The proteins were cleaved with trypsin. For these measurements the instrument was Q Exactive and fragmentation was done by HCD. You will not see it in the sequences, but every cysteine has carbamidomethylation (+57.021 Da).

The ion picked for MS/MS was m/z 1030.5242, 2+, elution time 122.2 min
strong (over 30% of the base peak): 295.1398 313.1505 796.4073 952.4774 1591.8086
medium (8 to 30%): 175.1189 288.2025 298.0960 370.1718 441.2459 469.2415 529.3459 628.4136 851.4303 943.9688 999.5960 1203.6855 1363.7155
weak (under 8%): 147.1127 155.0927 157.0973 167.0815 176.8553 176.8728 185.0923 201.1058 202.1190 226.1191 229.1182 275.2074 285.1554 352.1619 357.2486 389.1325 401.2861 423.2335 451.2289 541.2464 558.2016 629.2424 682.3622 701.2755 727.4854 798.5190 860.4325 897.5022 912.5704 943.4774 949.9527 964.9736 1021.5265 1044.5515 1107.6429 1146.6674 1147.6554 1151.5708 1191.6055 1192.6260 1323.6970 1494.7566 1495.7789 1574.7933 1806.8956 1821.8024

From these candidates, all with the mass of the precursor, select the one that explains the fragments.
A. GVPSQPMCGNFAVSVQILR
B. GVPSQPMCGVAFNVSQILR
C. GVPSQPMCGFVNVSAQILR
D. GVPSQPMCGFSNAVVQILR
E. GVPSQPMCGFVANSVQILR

Option D. The counts of b and y ions that match are 17 for A, 16 for B, 17 for C, 21 for D and 18 for E.

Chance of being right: 0.99
Peak annotations: 157.10 is b2, 167.08 is int PS-H2O, 175.12 is y1, 185.09 is int PS, 226.12 is int QP, 285.16 is int NAV, 288.20 is y2, 295.14 is int PSQ-H2O, 313.15 is int PSQ, 389.13 is int PMC, 401.29 is y3, 441.25 is a5, 451.23 is b5-H2O, 469.24 is b5, 529.35 is y4, 541.25 is int PSQPM, 628.41 is y5, 682.36 is y12++, 701.28 is int PSQPMC, 727.49 is y6, 796.41 is y14++, 798.52 is y7, 851.43 is y15-H2O++, 860.43 is y15++, 912.57 is y8, 943.48 is y17-H2O++, 943.97 is y17-NH3++, 952.48 is y17++, 999.60 is y9, 1021.53 is precursor-H2O++, 1146.67 is y10, 1203.69 is y11, 1363.72 is y12, 1494.76 is y13, 1574.79 is y14-NH3, 1591.81 is y14, 1806.90 is y16